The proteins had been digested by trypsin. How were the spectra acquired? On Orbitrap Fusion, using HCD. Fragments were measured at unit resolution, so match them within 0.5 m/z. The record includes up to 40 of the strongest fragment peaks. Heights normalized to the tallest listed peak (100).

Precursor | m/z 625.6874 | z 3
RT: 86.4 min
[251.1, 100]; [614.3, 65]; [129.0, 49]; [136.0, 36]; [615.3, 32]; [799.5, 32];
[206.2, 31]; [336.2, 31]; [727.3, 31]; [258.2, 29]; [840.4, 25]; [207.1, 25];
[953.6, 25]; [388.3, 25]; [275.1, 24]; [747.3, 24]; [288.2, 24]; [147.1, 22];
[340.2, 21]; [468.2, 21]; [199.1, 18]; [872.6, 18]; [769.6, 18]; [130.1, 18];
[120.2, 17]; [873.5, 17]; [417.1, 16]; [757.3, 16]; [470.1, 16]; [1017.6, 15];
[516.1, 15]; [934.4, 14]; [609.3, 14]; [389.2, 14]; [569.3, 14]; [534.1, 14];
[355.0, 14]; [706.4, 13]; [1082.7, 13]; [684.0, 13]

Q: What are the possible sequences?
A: MFGMVVEKIIIPEIQK (confident, 99%)

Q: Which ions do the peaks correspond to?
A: y1-H2O (129.0); y1 (147.1); a2 (251.1); y2-NH3 (258.2); y2 (275.1); b3 (336.2); y3 (388.3); y5 (614.3); y5 isotope (615.3); y6 (727.3); y7 (840.4); y15²⁺ (872.6); y8 (953.6)